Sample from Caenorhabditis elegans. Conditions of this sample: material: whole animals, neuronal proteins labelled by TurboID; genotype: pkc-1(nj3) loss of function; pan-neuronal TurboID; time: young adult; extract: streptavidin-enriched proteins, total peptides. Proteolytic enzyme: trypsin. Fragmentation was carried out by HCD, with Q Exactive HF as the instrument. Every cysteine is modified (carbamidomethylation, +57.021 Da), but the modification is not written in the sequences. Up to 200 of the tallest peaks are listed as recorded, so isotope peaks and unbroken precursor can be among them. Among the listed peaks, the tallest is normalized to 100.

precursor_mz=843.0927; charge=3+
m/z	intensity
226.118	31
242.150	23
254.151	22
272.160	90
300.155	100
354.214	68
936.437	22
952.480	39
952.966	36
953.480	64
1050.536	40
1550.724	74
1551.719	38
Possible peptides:
1) (ac)-SGIQPVPGAKPLSMWQQYGPSEK - 0.60
2) none of these - 0.40
Fragment matches:
226.118,internal QP
242.150,internal IQ
254.151,internal VPG
272.160,a3+
300.155,b3+
354.214,internal PGAK
936.437,y8+
952.480,y17++
1050.536,y19++
1550.724,y13+
1551.719,y13+ isotope